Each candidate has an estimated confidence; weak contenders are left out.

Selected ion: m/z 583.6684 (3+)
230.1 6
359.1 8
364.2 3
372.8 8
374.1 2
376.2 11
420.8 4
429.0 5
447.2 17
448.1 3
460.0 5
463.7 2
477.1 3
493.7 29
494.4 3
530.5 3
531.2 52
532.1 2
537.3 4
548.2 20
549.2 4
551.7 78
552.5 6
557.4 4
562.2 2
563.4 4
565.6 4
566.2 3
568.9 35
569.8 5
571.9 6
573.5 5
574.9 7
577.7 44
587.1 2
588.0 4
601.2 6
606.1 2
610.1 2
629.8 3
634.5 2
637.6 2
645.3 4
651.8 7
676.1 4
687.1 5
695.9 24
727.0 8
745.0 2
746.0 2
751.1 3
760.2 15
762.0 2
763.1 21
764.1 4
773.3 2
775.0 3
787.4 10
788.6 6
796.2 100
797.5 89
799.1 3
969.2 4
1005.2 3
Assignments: 376.2 = y_1 +K(+229.16), 447.2 = y_2 +A, 548.2 = y_3 +T, 645.3 = y_9^2, 695.9 = y_10^2 +T, 359.1 = b_1 +(+229.16)-E, 372.8 = b_4^2 +TQR, 493.7 = b_6^2 +IE, 537.3 = b_7^2 +S, 601.2 = b_8^2 +Q, 651.8 = b_9^2 +T, 531.2 = y_3-NH3, 577.7 = precursor-H2O^3, 448.1 = y_2 isotope, 532.1 = y_3-NH3 isotope, 549.2 = y_3 isotope
Peptide: (+229.16)-ETQRIESQTAK(+229.16) (99%)
Mass error: -0.0 ppm; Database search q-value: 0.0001; Protein match: Ankyrin-2 (Ank2, Q8C8R3); Precursor neutral mass: 1747.983 Da; Stretches of unproven order: Q3-R4, I5-E6

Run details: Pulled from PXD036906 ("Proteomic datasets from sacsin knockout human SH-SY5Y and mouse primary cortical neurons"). The sample was taken from Mus musculus. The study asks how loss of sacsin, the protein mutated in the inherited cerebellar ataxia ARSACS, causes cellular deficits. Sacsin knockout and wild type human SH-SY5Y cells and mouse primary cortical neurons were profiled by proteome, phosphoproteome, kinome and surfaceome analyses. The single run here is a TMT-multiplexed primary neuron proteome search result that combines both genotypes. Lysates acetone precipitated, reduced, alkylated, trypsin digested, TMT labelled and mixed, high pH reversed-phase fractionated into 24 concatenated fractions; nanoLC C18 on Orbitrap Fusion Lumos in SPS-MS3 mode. Proteolytic enzyme: trypsin. Fragmentation method: CID. Fragments were measured at unit resolution, so match them within 0.5 m/z.